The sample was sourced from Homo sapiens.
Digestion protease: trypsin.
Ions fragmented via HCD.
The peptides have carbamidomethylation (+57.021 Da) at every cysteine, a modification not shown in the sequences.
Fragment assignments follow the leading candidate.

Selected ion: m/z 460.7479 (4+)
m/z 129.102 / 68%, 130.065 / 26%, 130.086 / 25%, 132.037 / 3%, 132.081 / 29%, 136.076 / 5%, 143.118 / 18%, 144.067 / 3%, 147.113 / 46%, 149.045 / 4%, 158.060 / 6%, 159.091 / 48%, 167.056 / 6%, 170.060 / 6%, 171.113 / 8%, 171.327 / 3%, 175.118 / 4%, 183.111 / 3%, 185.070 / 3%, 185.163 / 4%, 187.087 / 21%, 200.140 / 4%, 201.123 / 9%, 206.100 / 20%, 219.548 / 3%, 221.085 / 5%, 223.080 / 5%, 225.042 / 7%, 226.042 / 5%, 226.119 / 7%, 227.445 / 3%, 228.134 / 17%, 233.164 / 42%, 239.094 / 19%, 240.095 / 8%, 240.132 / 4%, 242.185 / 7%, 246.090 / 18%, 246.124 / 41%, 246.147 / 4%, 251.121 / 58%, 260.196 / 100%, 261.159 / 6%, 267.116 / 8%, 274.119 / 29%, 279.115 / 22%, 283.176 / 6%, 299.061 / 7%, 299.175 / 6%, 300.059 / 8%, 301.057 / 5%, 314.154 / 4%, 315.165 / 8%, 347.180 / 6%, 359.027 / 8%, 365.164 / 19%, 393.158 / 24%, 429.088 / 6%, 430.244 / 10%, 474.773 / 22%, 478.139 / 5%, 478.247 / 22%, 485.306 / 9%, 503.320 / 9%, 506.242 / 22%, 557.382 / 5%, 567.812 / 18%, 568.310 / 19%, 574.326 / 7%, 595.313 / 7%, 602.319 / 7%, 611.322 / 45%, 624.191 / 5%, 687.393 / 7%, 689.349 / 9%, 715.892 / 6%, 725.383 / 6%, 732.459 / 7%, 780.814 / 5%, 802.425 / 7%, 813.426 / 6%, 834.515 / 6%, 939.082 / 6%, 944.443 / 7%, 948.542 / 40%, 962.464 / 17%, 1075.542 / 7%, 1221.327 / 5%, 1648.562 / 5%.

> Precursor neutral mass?
1838.962 Da, i.e. (m/z − 1.00728) × 4.

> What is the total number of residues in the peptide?
16 residues.

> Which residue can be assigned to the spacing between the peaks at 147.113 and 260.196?
The spacing of 113.083 matches leucine or isoleucine (L/I), whose residue mass is 113.084.

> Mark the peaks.
- y1, 147.113
- y2, 260.196
- y4, 503.320
- y6, 732.459
- y8, 948.542
- y8++, 474.773
- y9++, 567.812
- y10++, 611.322
- b2, 279.115
- b5, 506.242
- y1-H2O, 129.102
- y1-NH3, 130.086
- y2-H2O, 242.185
- y4-H2O, 485.306
- y10-H2O++, 602.319
- y13-H2O++, 715.892
- a2, 251.121
- a5, 478.247
- internal IGG, 228.134
- internal GGLS, 315.165
- imm(W), 159.091
- y9++ iso1, 568.310

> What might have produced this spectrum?
* MFIGGLSWDTTKKDLK: confident, 99%

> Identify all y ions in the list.
y1, y2, y4, y6, y8, y9 and y10.

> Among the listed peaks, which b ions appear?
b2 and b5.